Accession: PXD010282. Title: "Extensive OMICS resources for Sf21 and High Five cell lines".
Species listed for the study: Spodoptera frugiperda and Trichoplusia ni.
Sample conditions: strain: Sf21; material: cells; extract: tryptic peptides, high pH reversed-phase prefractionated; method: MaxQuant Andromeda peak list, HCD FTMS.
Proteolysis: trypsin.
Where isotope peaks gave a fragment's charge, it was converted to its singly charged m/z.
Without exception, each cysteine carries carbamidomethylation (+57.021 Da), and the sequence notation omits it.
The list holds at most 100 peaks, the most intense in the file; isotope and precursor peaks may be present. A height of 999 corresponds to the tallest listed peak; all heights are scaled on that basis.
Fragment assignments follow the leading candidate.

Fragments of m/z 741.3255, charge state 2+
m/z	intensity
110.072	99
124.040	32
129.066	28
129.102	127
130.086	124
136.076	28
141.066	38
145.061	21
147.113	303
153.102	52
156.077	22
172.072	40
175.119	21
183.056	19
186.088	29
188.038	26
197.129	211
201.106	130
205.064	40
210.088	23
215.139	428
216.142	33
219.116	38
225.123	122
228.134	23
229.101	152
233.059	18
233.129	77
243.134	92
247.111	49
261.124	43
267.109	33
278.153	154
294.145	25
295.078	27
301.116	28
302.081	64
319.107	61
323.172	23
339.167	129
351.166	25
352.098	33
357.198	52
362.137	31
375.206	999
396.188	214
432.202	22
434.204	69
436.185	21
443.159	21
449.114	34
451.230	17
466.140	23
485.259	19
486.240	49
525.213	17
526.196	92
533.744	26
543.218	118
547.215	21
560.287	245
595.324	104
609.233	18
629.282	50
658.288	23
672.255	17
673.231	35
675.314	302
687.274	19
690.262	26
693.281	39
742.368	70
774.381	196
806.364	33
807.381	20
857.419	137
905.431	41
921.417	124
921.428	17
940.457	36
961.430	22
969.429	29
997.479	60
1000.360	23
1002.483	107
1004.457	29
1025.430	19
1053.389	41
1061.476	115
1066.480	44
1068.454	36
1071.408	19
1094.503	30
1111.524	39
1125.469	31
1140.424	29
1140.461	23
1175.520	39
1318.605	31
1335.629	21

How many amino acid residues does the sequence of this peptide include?
Residues: 13.

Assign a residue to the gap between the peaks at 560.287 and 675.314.
The gap comes to 115.027. The residue that fits is aspartate (D), residue mass 115.027.

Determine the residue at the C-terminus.
Lysine, K.

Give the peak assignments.
147.11: y1
278.15: y2
375.21: y3
560.29: y5
675.31: y6
774.38: y7
921.42: y8
1068.45: y9
1125.47: y10
243.13: b2
129.10: y1-H2O
130.09: y1-NH3
261.12: y2-NH3
357.20: y3-H2O
486.24: y4-NH3
658.29: y6-NH3
857.42: y8-CH4SO
1004.46: y9-CH4SO
1061.48: y10-CH4SO
1175.52: y11-CH4SO
225.12: b2-H2O
339.17: b3-H2O
396.19: b4-H2O
543.22: b5-H2O
690.26: b6-H2O
215.14: a2
172.07: internal NG
186.09: internal GQ
201.11: internal PM-CO
205.06: internal GM(ox)
219.12: internal M(ox)V-CO
228.13: internal LN
229.10: internal PM
247.11: internal M(ox)V
295.08: internal M(ox)M(ox)
301.12: internal DGQ
319.11: internal NGM(ox)
352.10: internal GM(ox)M(ox)
362.14: internal M(ox)VD
466.14: internal NGM(ox)M(ox)
216.14: a2 13C

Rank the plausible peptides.
ELNGM(ox)M(ox)VDGQPMK
Confidence: high, 99%
Other candidates: n/a

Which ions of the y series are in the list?
y1, y2, y3, y5, y6, y7, y8, y9 and y10.